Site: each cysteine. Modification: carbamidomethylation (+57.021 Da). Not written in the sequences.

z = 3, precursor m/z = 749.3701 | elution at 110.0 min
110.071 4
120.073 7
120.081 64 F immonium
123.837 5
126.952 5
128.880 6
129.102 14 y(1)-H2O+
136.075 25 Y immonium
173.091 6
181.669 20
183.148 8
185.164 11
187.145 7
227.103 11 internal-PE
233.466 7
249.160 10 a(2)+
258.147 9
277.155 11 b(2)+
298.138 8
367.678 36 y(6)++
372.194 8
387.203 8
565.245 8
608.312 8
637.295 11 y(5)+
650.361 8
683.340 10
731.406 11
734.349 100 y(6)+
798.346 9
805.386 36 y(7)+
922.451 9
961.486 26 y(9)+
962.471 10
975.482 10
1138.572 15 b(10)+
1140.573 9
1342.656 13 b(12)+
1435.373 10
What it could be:
1) LYAVNPEFGFFGVAPGTNW[+31.9898]K | 0.35
2) something unlisted | 0.65
Measured neutral mass: 2245.088 Da

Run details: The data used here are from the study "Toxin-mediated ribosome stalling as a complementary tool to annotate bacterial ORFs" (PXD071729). Material from Mycobacterium tuberculosis H37Rv was analysed. The study uses induction of the ribosome-stalling toxin VapC4 in Mycobacterium tuberculosis to find newly synthesized proteins and help annotate open reading frames. A vapC4 expression plasmid was induced (or not) with anhydrotetracycline in a parental strain and a vapBC4 deletion strain, and nascent proteins were labelled and enriched. enzyme=trypsin. Instrument | Orbitrap Eclipse.